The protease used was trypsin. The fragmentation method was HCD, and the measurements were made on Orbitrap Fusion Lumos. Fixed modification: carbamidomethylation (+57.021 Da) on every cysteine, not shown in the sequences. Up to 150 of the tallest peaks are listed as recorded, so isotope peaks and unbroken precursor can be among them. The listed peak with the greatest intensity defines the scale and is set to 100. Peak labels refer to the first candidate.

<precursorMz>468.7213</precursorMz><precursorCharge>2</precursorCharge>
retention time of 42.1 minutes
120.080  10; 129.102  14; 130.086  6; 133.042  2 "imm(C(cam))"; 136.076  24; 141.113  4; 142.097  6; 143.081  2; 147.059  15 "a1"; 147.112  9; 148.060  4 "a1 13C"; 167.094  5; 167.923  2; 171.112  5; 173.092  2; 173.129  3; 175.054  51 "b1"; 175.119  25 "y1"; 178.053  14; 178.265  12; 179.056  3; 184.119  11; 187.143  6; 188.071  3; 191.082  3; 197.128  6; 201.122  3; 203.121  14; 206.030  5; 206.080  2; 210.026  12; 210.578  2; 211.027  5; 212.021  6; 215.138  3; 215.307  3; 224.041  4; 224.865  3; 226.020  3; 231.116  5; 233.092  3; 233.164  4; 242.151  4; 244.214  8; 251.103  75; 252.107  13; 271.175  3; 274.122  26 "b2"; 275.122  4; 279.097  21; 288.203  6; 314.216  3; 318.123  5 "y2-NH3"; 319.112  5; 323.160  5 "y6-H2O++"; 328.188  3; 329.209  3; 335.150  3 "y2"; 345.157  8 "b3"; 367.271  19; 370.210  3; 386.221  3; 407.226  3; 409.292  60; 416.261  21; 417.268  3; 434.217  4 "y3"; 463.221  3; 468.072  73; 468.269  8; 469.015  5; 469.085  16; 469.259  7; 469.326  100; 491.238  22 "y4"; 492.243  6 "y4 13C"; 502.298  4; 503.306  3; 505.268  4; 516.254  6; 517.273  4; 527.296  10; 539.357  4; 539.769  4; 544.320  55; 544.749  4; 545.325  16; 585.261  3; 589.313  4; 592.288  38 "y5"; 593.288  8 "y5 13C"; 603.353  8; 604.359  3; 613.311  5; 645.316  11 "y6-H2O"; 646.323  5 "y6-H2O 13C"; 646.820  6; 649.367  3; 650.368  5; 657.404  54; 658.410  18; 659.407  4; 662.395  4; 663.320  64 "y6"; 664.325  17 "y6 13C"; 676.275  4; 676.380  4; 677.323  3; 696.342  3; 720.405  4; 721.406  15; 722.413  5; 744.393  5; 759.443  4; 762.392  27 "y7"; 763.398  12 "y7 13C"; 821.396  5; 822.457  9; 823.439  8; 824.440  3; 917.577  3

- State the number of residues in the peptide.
  Residues: 8.

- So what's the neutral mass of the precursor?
  Applying (m/z − 1.00728) × 2 yields 935.428 Da.

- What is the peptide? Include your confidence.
  (carb)-MVATGVCR
Conf.: 0.90

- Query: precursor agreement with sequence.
  With a calculated m/z of 468.7231, the error comes to -3.9 ppm.

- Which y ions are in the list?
  y1, y2, y3, y4, y5, y6 and y7.

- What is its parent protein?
  Alcohol dehydrogenase 1 (Adh1, P00329), residues 41 to 48.

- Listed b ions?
  b1, b2 and b3.